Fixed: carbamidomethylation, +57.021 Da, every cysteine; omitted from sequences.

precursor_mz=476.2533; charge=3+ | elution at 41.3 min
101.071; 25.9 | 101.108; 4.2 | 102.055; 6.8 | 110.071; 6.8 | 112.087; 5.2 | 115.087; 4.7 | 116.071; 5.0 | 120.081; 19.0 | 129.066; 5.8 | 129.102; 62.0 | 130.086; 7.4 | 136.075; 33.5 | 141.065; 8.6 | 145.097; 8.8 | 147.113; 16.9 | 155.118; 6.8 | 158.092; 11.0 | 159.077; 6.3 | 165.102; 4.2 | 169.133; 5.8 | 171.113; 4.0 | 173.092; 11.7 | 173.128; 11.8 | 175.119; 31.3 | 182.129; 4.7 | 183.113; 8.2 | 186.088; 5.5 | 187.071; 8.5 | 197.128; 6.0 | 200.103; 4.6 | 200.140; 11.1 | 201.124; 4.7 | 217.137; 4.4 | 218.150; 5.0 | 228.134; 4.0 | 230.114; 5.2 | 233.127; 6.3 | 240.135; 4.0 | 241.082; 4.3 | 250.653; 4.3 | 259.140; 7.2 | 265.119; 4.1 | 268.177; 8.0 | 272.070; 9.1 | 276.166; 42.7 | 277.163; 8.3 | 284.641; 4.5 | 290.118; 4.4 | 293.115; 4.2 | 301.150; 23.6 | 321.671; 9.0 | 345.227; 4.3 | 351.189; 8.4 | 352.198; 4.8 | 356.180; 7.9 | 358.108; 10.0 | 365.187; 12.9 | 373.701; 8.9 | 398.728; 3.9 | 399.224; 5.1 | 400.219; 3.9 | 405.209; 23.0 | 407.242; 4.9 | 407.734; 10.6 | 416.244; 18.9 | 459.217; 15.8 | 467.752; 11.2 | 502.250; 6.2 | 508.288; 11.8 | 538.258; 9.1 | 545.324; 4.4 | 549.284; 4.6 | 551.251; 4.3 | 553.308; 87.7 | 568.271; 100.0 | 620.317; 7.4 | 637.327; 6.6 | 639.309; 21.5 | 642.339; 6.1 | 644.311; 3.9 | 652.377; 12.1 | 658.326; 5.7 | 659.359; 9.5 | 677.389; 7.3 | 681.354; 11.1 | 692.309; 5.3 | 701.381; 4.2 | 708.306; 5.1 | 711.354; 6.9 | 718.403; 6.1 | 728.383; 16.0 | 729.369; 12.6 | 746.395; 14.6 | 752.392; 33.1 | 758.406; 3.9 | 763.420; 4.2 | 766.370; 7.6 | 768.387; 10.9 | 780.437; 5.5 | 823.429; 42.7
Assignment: KRPYNSIYETR, 0.99
PTMs: none
Molecular formula: C63H99N19O19
Theoretical neutral mass: 1425.7365 Da
Precursor mass error: +1.1 ppm
Taxon: Mus musculus
Identified fragments: 101.11 a1; 102.06 E immonium; 112.09 R-NH3 immonium; 136.08 Y immonium; 158.09 y1-NH3; 175.12 y1; 259.14 y2-NH3; 268.18 b2-NH3; 276.17 y2; 284.64 y4(2+); 321.67 b5-NH3(2+); 365.19 b6-NH3(2+); 373.70 b6(2+); 405.21 y3; 545.32 b4; 551.25 y4-NH3; 568.27 y4; 642.34 b5-NH3; 659.36 b5; 681.35 y5; 718.40 a6; 728.38 b6-H2O; 729.37 b6-NH3; 746.40 b6; 768.39 y6
Likely co-fragmented peptide: KALTSFER [z=2] - 200.14 b2; 538.26 y4; 639.31 y5; 752.39 y6; 823.43 y7

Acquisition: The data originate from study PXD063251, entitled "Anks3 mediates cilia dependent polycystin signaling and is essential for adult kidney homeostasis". Sample: Mus musculus. Sample conditions: strain: Pkd1 flox/flox; Pax8rtTA; TetOCre; material: primary kidney cell culture; extract: anti-Anks3 immunoprecipitate, 75 kDa gel band. The digestion used trypsin. Instrument of acquisition: Q Exactive Plus.